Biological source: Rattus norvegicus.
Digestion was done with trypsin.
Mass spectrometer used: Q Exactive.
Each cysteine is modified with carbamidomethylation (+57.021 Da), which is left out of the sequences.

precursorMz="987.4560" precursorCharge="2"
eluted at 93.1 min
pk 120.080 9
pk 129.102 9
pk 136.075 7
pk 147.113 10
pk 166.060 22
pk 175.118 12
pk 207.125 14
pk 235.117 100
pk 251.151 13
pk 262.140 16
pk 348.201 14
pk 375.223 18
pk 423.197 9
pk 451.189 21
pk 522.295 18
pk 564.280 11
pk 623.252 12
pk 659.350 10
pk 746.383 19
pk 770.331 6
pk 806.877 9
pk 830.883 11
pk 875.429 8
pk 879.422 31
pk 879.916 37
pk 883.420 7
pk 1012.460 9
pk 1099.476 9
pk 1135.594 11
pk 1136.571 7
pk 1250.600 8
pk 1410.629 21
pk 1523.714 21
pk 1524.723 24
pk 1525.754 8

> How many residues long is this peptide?
The peptide has 16 residues.

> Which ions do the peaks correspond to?
y1 +K = 147.11, y2 +D = 262.14, y3 +L = 375.22, y4 +F = 522.30, y5 +H = 659.35, y6 +S = 746.38, y7 +E = 875.43, y9 +FL = 1135.59, y10 +D = 1250.60, y11 +C = 1410.63, y12 +L = 1523.71, y13^2+ +H = 830.88, y14^2+ +P = 879.42, b4 = 451.19, b5 +L = 564.28, b9 = 1099.48, y1-H2O = 129.10, a4 = 423.20, internal-PH-CO = 207.13, internal-PH = 235.12, internal-HL = 251.15, internal-PHL = 348.20, internal-PHLCDF = 770.33, imm. F = 120.08, y14^2+ 13C = 879.92, y12 13C = 1524.72

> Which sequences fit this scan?
TDPHLCDFLESHFLDK, very strong, 99%

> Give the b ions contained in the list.
b4, b5 and b9.